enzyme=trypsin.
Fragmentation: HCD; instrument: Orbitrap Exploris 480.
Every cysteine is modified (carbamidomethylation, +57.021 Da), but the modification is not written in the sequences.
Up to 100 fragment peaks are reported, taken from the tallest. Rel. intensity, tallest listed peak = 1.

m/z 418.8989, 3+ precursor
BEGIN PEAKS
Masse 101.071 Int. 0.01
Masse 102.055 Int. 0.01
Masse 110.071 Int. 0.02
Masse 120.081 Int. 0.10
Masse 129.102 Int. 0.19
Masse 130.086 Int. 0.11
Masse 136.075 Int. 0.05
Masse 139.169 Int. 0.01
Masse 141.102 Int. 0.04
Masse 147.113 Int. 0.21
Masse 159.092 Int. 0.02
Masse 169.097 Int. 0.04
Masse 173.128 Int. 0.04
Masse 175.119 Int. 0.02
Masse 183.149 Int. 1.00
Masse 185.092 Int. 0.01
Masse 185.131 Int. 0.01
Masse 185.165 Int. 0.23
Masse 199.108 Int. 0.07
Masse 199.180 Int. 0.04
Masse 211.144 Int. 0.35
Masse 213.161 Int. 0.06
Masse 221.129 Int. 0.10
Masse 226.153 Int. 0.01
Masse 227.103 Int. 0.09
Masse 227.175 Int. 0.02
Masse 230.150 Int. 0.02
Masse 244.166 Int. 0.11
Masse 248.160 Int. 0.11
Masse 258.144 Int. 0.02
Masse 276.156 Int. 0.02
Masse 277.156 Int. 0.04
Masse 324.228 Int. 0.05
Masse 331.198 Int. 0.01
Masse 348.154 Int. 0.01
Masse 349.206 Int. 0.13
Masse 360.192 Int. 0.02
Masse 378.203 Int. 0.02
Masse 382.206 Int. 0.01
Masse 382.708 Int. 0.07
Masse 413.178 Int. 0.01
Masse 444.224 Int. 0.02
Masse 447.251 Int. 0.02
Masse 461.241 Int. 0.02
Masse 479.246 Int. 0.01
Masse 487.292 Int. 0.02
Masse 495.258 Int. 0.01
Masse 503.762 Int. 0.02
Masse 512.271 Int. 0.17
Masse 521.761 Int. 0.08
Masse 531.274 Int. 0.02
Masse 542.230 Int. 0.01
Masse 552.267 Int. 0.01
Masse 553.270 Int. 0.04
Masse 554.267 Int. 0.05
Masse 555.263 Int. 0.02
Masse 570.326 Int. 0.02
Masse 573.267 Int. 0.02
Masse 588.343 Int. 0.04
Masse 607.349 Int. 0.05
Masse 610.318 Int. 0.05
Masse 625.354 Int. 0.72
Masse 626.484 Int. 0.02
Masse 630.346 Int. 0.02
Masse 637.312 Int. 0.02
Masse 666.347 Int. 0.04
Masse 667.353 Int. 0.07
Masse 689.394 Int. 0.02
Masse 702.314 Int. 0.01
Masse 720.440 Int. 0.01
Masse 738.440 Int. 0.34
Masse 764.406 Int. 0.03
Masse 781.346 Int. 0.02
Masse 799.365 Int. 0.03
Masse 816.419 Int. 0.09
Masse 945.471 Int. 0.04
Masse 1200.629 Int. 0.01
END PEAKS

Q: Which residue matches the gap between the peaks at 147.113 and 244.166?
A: The separation is 97.053, consistent with proline (P) at residue mass 97.053.

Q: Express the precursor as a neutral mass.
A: 1253.675 Da, i.e. (m/z − 1.00728) × 3.

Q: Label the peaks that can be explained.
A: 147.11 y1 +K, 244.17 y2 +P, 630.35 y5 +EKE, 816.42 y6 +W, 945.47 y7 +E, 521.76 y8^2 +P, 213.16 b2 +IV, 129.10 y1-H2O, 130.09 y1-NH3, 226.15 y2-H2O, 185.17 a2, 102.06 immonium E, 159.09 immonium W

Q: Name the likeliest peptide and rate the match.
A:
1) IVPEWEKEPK (very likely)
Likely interfering peptide: PILYTTK, 2+, precursor 418.25. Ions: 211.14 b2, 248.16 y2, 324.23 b3, 349.21 y3, 487.29 b4, 512.27 y4, 588.34 b5, 625.35 y5, 738.44 y6